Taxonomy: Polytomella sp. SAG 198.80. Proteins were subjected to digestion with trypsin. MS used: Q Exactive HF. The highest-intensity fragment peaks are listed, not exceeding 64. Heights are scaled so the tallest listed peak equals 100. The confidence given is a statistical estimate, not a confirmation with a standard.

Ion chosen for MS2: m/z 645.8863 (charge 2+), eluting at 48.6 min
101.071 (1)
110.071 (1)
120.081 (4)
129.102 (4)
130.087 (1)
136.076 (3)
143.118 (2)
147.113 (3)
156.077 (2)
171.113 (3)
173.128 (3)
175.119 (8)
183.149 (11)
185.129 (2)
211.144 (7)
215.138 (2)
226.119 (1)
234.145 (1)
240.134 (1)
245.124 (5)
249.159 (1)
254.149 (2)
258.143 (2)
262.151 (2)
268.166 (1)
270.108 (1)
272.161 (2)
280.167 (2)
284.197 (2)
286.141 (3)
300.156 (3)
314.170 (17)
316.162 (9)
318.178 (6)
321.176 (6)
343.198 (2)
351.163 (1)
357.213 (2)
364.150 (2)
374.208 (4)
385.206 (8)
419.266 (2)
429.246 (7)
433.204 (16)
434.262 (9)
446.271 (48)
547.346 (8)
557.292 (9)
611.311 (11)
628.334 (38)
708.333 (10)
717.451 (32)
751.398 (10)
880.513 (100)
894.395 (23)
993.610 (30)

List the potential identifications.
LSPLYAVILSSK, confident

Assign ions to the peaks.
y8 880.513
y7 717.451
y4 434.262
y5 547.346
y3 321.176
y1-H2O 129.102
internal PLY 374.208
immonium Y 136.076
y1 147.113
a2 173.128
internal AVI 284.197
b3-H2O 280.167
y2 234.145
y1-NH3 130.087

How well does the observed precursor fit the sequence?
Calculated m/z: 645.8870; error: -1.1 ppm.

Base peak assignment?
mz=880.513; ion=y8; description=the last 8 residues (YAVILSSK), charge 1+

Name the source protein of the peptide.
CAF17 C-terminal domain-containing protein (PPAR00522_LOCUS13783, A0A7S0V6Q6, Polytomella parva), residues 70 to 81.

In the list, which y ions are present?
y1, y2, y3, y4, y5, y7 and y8.